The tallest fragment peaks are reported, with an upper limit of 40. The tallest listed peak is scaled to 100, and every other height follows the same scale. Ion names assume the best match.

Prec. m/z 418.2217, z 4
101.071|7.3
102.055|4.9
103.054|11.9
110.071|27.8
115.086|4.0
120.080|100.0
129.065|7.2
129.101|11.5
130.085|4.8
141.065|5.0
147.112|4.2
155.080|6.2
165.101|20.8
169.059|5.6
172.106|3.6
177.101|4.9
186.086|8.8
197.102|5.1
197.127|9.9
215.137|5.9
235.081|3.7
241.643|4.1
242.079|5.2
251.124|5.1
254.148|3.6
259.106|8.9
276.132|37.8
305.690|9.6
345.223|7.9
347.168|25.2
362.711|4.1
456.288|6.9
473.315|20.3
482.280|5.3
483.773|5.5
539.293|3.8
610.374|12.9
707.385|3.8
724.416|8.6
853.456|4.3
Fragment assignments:
101.071 Imm-Q
102.055 Imm-E
110.071 Imm-H
120.080 Imm-F
129.101 y1-H2O
130.085 y1-NH3
147.112 y1
186.086 internal GQ
259.106 b2-NH3
276.132 b2
305.690 y5^2
347.168 b3
362.711 y6^2
456.288 y4-NH3
473.315 y4
483.773 y8^2
539.293 y9-NH3^2
610.374 y5
707.385 y6-NH3
724.416 y6
853.456 y7
Putative IDs:
1. FQAATGQLENHGRLK, firm, 99%
Elemental formula: C72H116N24O22
Calculated mass: 1668.8696 Da
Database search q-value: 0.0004
Precursor neutral mass: 1668.858 Da
Order not shown by the fragments: F1-Q2, A4-Q7, G12-L14

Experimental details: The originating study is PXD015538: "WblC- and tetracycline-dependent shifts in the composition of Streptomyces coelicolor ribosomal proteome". The sample derives from Streptomyces coelicolor A3(2). Experimental condition: strain: A3(2); material: 70S ribosome fraction; genotype: wblC deletion mutant; treatment: tetracycline; dose: 0.25 µg/ml; time: 2 h. Cleaved with trypsin. The instrument was Q Exactive, and the fragmentation method was HCD.